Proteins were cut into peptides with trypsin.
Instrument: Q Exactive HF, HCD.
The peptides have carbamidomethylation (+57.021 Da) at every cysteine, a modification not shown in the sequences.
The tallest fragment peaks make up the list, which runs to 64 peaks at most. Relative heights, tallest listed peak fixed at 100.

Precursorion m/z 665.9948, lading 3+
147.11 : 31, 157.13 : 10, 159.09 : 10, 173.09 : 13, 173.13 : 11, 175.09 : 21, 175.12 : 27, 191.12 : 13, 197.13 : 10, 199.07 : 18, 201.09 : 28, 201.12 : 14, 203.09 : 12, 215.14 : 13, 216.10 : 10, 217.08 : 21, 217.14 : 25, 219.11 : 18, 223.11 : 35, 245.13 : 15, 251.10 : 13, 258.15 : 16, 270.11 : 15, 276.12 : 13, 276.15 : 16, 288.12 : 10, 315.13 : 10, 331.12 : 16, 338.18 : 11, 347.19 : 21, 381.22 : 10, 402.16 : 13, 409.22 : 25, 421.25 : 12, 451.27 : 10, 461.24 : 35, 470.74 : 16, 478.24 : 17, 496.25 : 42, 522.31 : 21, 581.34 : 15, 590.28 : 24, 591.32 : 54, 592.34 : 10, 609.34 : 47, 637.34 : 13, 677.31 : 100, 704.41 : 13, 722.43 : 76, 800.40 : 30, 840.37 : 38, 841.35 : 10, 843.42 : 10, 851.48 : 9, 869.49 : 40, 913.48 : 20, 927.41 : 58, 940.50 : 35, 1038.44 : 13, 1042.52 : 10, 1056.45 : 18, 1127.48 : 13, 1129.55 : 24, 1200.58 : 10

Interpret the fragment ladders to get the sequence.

With m/z 665.9948 and charge 3+, the precursor has a neutral mass of 1994.963 Da.

y series (read from the C-terminus; start 19.018, water plus a proton):
y1 147.11: +128.09 = K
y2 276.15: +129.04 = E
y3 347.19: +71.04 = A
y4 461.24: +114.05 = N
y5 590.28: +129.04 = E
y6 677.31: +87.03 = S
y7 840.37: +163.06 = Y
y8 927.41: +87.04 = S
y9 1056.45: +129.04 = E
y10 1127.48: +71.03 = A
Going from the last y ion to the whole peptide (MH+): 868.49 = a stretch of undetermined residues

b series | from N-terminus | start H+ (1.007):
b(n) 409.22: +408.21 = a stretch of undetermined residues
b(n) 496.25: +87.03 = S
b(n) 609.34: +113.09 = L/I
b(n) 722.43: +113.09 = L/I
b(n) 869.49: +147.06 = F

From these steps alone: [408.21]SLLFAESYSENAEK. I and L are not distinguished.

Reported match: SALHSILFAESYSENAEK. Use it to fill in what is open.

SALH weighs 408.212, for the gap of 408.21.
The peptide's calculated mass is 1994.959 Da.

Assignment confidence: 99%
Fragment assignments: {"147.11": "y(1)", "173.09": "int AE-CO", "173.13": "int SI-CO", "191.12": "int FA-CO", "199.07": "int ES-H2O", "201.09": "int AE", "201.12": "int SI", "217.08": "int ES", "219.11": "int FA", "223.11": "int SY-CO", "251.10": "int SY", "258.15": "y(2)-H2O", "276.15": "y(2)", "315.13": "int ENA", "331.12": "int SEN", "338.18": "int LHS", "347.19": "y(3)", "381.22": "a(4)", "402.16": "int SENA", "409.22": "b(4)", "461.24": "y(4)", "478.24": "b(5)-H2O", "496.25": "b(5)", "581.34": "a(6)", "590.28": "y(5)", "591.32": "b(6)-H2O", "609.34": "b(6)", "677.31": "y(6)", "704.41": "b(7)-H2O", "722.43": "b(7)", "840.37": "y(7)", "851.48": "b(8)-H2O", "869.49": "b(8)", "927.41": "y(8)", "1038.44": "y(9)-H2O", "1056.45": "y(9)", "1127.48": "y(10)"}